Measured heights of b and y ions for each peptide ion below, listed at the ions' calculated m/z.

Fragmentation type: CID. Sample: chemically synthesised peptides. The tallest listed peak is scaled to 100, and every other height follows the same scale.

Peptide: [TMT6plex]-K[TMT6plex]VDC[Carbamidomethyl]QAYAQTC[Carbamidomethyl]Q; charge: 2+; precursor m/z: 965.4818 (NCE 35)
307.107: 6 y2
408.155: 4 y3
536.213: 8 y4
580.829: 25 b6++
587.428: 19 b1
607.250: 9 y5
662.360: 39 b7++
686.497: 16 b2
697.879: 44 b8++
761.908: 100 b9++
770.314: 10 y6
801.523: 100 b3
812.432: 39 b10++
841.351: 7 y7
892.447: 57 b11++
1089.613: 16 b5
1129.440: 17 y9
1160.650: 31 b6
1244.467: 4 y10
1323.713: 49 b7
1343.536: 3 y11
1394.750: 35 b8
1522.809: 18 b9
1623.856: 7 b10

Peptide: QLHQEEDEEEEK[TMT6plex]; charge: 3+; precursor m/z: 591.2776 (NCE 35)
242.150: 1 b2
253.163: 1 y2++
317.684: 2 y3++
376.276: 61 y1
379.209: 2 b3
382.205: 6 y4++
440.693: 5 b7++
446.727: 5 y5++
504.240: 10 y6++
505.318: 76 y2
507.267: 5 b4
568.761: 20 y7++
569.736: 100 b9++
633.283: 6 y8++
634.361: 99 y3
636.310: 3 b5
697.312: 3 y9++
698.779: 56 b11++
763.404: 6 y4
765.353: 6 b6
880.380: 4 b7
1007.473: 2 y6
1009.422: 10 b8
1138.465: 6 b9

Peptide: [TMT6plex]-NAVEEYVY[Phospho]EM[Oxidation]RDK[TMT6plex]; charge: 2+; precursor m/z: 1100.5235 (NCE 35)
344.213: 7 b1
376.276: 100 y1
415.250: 16 b2
491.303: 9 y2
514.319: 23 b3
633.294: 2 y7++
643.361: 33 b4
647.404: 10 y3
714.825: 3 y8++
772.404: 34 b5
779.347: 5 y9++
794.439: 19 y4
843.868: 6 y10++
855.376: 7 b11++
893.402: 7 y11++
912.889: 19 b12++
923.482: 8 y5
928.921: 20 y12++
935.467: 37 b6
1034.536: 43 b7
1166.511: 13 y6
1265.580: 5 y7
1277.565: 12 b8
1406.608: 27 b9
1428.643: 15 y8
1553.643: 3 b10
1557.686: 6 y9
1686.728: 7 y10
1709.744: 6 b11
1785.797: 2 y11
1824.771: 40 b12
1856.834: 2 y12

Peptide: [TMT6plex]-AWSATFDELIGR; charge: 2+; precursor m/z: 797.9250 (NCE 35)
301.207: 18 b1
345.224: 4 y3
458.309: 20 y4
475.751: 2 y8++
487.287: 14 b2
574.319: 15 b3
587.351: 88 y5
645.356: 18 b4
647.825: 4 y11++
702.378: 12 y6
746.403: 16 b5
849.446: 9 y7
893.472: 9 b6
950.494: 12 y8
1008.499: 100 b7
1021.531: 17 y9
1108.563: 34 y10
1137.541: 34 b8
1250.625: 18 b9
1294.643: 40 y11
1363.710: 6 b10
1420.731: 11 b11

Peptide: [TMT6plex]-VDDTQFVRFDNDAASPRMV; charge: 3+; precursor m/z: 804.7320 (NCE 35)
329.239: 5 b1
330.679: 2 y6++
444.266: 14 b2
502.281: 4 y4
559.292: 43 b3
589.313: 7 y5
595.822: 11 b8++
611.780: 2 y11++
660.340: 9 b4
669.356: 11 b9++
689.830: 14 y12++
726.870: 78 b10++
731.387: 72 y7
739.364: 10 y13++
783.891: 20 b11++
788.399: 19 b5
812.899: 2 y14++
841.405: 100 b12++
846.414: 4 y8
876.928: 11 y15++
912.442: 14 b14++
927.452: 74 y16++
935.467: 9 b6
955.958: 15 b15++
960.457: 35 y9
984.965: 25 y17++
1004.484: 3 b16++
1034.536: 16 b7
1042.479: 14 y18++
1082.535: 3 b17++
1148.055: 2 b18++
1222.552: 6 y11
1378.653: 2 y12
1452.732: 5 b10

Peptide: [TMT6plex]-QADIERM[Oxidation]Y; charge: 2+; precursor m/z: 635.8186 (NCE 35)
329.117: 3 y2
358.229: 11 b1
421.689: 11 y6++
429.266: 5 b2
471.764: 28 b6++
485.218: 12 y3
544.293: 100 b3
545.282: 37 b7++
614.260: 13 y4
657.377: 8 b4
727.344: 51 y5
786.419: 26 b5
842.371: 4 y6
913.408: 7 y7
942.521: 2 b6

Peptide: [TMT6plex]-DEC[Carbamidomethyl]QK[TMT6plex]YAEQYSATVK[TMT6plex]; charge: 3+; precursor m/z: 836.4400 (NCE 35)
345.197: 11 b1
376.276: 25 y1
474.240: 8 b2
475.344: 15 y2
560.297: 20 b5++
576.392: 27 y3
577.816: 7 y8++
634.270: 3 b3
641.829: 35 b6++
647.429: 25 y4
677.347: 40 b7++
734.461: 49 y5
741.869: 85 b8++
762.329: 5 b4
805.898: 100 b9++
873.496: 32 y11++
887.430: 56 b10++
897.524: 31 y6
930.946: 34 b11++
937.525: 2 y12++
966.464: 24 b12++
1016.988: 14 b13++
1017.540: 31 y13++
1025.583: 20 y7
1066.522: 9 b14++
1082.061: 13 y14++
1119.587: 3 b5
1154.625: 16 y8
1225.663: 10 y9
1282.650: 2 b6
1353.687: 2 b7
1388.726: 4 y10
1482.730: 4 b8
1610.788: 1 b9

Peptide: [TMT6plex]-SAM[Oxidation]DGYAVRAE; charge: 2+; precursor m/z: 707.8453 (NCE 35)
317.202: 6 b1
375.199: 2 y3
388.239: 8 b2
474.267: 4 y4
514.229: 2 y9++
535.275: 5 b3
545.304: 5 y5
549.748: 2 y10++
598.800: 19 b9++
634.319: 12 b10++
650.302: 77 b4
765.389: 100 y7
870.386: 6 b6
880.416: 8 y8
941.424: 6 b7
1027.451: 3 y9
1040.492: 5 b8
1098.488: 6 y10
1196.593: 5 b9

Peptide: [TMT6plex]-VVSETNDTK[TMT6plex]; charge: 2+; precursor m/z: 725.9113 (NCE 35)
329.239: 33 b1
353.700: 1 y4++
376.276: 10 y1
428.307: 20 b2
477.323: 95 y2
515.339: 7 b3
561.796: 4 y8++
592.350: 6 y3
644.382: 19 b4
706.393: 8 y4
745.429: 6 b5
807.441: 20 y5
859.472: 4 b6
936.484: 10 y6
974.499: 100 b7
1023.516: 34 y7
1075.547: 5 b8
1122.584: 36 y8

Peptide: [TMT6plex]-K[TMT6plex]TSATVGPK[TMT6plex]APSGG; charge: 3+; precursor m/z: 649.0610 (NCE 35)
294.218: 6 b1++
317.146: 14 y4
344.742: 4 b2++
373.224: 4 y6++
388.183: 21 y5
421.750: 12 y7++
423.776: 22 b4++
450.261: 31 y8++
474.300: 96 b5++
499.795: 3 y9++
523.834: 100 b6++
550.319: 3 y10++
552.345: 87 b7++
585.838: 10 y11++
587.428: 9 b1
600.871: 5 b8++
629.354: 14 y12++
679.878: 3 y13++
688.476: 1 b2
745.441: 5 y6
775.508: 3 b3
779.500: 31 b9++
815.019: 69 b10++
842.493: 43 y7
846.545: 6 b4
863.545: 1 b11++
899.515: 88 y8
947.593: 10 b5
998.583: 13 y9
1046.661: 14 b6
1099.631: 8 y10
1103.682: 10 b7
1170.668: 4 y11

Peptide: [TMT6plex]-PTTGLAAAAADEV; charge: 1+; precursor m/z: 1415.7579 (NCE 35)
428.271: 2 b2
529.318: 8 b3
586.340: 19 b4
699.424: 42 b5
770.461: 59 b6
841.498: 66 b7
912.535: 65 b8
983.572: 55 b9
1054.609: 32 b10
1169.636: 100 b11
1298.679: 82 b12

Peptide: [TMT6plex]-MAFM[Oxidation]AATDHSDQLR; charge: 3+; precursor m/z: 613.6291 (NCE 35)
288.203: 50 y2
378.193: 50 y6++
416.262: 67 y3
435.707: 17 y7++
486.231: 50 y8++
521.749: 33 y9++
531.289: 33 y4
557.268: 33 y10++
579.316: 100 b3
618.321: 33 y5
712.313: 83 b11++
726.352: 50 b4
755.379: 67 y6
776.342: 100 b12++
797.389: 50 b5
832.884: 33 b13++
868.426: 17 b6
870.406: 50 y7
971.454: 50 y8
1084.500: 33 b8

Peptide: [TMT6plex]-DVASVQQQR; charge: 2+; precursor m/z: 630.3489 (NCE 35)
303.178: 8 y2
345.197: 100 b1
431.236: 9 y3
444.266: 51 b2
515.303: 50 b3
559.295: 18 y4
602.335: 51 b4
658.363: 14 y5
701.403: 52 b5
745.395: 39 y6
816.432: 72 y7
829.462: 71 b6
915.501: 75 y8
957.520: 30 b7
1085.579: 29 b8